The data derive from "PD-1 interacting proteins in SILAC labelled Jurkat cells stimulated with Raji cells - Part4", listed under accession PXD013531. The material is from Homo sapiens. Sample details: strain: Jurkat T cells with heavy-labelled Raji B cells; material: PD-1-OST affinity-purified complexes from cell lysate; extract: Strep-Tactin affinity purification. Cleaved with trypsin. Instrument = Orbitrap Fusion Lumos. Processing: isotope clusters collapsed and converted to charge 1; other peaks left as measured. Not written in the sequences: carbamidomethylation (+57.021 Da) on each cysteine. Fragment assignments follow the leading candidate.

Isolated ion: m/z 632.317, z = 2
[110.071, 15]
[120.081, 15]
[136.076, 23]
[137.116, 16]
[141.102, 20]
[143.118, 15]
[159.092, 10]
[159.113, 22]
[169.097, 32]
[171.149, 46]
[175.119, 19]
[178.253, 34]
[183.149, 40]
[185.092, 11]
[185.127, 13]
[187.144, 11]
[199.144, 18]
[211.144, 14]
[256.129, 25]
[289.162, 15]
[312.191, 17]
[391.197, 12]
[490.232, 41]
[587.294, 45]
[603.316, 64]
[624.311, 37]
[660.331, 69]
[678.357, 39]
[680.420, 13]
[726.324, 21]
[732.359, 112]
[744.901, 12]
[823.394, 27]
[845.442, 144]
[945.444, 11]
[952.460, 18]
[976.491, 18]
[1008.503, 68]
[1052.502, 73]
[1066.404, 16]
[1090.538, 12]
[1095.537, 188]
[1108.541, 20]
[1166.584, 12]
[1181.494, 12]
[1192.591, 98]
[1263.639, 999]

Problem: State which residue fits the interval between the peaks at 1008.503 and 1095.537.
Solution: For a gap of 87.034, the match is serine (S), with residue mass 87.032.

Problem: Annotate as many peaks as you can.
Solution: [(185.127, "y1"), (490.232, "y4"), (603.316, "y5"), (732.359, "y6"), (845.442, "y7"), (1008.503, "y8"), (1095.537, "y9"), (1192.591, "y10"), (169.097, "b2"), (256.129, "b3"), (141.102, "a2"), (136.076, "imm. Y")]

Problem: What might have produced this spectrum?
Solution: APSYLEISSMR(+10)
Reliability: 99%

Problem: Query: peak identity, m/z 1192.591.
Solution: The identity of the m/z 1192.591 peak is y10: the last 10 residues (PSYLEISSMR), charge 1+.

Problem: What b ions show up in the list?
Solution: b2 and b3.

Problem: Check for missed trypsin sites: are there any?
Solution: There are none.